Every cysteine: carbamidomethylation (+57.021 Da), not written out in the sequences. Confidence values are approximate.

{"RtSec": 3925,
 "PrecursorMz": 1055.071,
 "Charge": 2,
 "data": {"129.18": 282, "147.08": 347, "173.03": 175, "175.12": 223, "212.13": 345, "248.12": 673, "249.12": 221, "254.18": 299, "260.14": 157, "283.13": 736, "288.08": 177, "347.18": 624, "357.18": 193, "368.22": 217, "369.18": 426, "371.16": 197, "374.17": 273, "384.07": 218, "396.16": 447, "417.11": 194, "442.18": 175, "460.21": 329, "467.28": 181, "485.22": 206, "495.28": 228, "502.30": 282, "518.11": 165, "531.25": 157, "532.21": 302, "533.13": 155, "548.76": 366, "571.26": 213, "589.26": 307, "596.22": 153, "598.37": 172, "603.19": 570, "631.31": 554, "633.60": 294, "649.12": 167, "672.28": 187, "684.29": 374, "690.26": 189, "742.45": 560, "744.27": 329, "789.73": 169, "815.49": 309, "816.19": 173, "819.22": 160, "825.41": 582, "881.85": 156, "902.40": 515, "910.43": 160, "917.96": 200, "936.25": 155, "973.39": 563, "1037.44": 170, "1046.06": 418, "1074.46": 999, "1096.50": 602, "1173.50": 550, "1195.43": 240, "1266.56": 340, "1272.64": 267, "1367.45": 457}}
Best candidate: RPDYAPPLADVATPNAIVTK (very high, 99%)
Calculated monoisotopic mass: 2108.1266 Da; Cleavages seen: 14 of 19; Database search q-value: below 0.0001; Measured neutral mass: 2108.127 Da
Peaks accounted for:
147.08  y1
248.12  y2
347.18  y3
460.21  y4
531.25  y5
742.45  y7
254.18  b2
369.18  b3
532.21  b4
603.19  b5
910.43  b8
1096.50  b10
548.76  b10^2+
1195.43  b11
598.37  b11^2+
1266.56  b12
684.29  b13^2+
442.18  y4-18
672.28  a6
129.18  a1 or y1-18
789.73  y16^2+ or b15^2+
825.41  b16^2+ or y8-18
1046.06  p-18^2+

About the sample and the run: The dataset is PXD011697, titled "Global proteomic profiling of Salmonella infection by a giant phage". Taxon: Salmonella phage SPN3US. Sample conditions: material: cells; medium: M9CA medium with glucose. Digest: trypsin. These spectra were measured on Orbitrap Fusion Lumos. Fragments were measured at unit resolution, so match them within 0.5 m/z.